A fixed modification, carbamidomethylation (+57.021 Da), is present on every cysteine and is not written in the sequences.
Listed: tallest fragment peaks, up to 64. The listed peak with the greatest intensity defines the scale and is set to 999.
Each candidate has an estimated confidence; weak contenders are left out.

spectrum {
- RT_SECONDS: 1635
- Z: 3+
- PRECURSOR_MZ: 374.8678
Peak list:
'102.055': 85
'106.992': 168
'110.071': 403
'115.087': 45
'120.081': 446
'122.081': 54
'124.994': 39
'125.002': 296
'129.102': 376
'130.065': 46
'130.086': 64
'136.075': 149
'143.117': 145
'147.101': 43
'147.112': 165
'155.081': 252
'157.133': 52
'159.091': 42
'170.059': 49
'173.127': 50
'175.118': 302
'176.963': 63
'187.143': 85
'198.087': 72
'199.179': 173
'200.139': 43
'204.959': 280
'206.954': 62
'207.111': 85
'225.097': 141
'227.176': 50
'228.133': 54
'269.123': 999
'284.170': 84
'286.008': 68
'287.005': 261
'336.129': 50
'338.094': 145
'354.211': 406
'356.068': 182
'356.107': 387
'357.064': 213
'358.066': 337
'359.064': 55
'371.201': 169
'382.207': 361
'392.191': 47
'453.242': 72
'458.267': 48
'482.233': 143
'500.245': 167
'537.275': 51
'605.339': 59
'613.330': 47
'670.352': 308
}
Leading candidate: [Delta:H(2)C(2)]-AGNLAGLESHK - 90%
Calculated monoisotopic mass: 1121.5829 Da | Share of listed intensity explained: 46% | Backbone bonds with an ion: 9 of 10 | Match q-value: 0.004 | Protein match: Rhodanese domain-containing protein (VC_2654, Q9KNS7) | Residues: 83-93 | Protein's organism: Vibrio cholerae
Peak assignments: 147.112 (y1) | 284.170 (y2) | 371.201 (y3) | 500.245 (y4) | 613.330 (y5) | 670.352 (y6) | 155.081 (b2) | 269.123 (b3) | 382.207 (b4) | 453.242 (b5) | 129.102 (y1-18) | 130.086 (y1-17) | 482.233 (y4-18) | 605.339 (b7-18) | 354.211 (a4) | 102.055 (immonium E) | 110.071 (immonium H)

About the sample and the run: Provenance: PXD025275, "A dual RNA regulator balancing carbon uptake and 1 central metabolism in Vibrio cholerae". Sampled organism(s): Vibrio cholerae O1 biovar El Tor str. N16961. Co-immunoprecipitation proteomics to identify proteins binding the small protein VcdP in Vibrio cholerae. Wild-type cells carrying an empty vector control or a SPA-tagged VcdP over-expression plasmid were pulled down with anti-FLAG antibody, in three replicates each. Recorded for this sample: material: cell lysate immunoprecipitate; genotype: wild type with empty vector control; treatment: anti-FLAG pull-down; medium: LB; time: mid-log phase. Proteins were subjected to digestion with trypsin. The spectra come from Q Exactive Plus, and fragmentation was by HCD.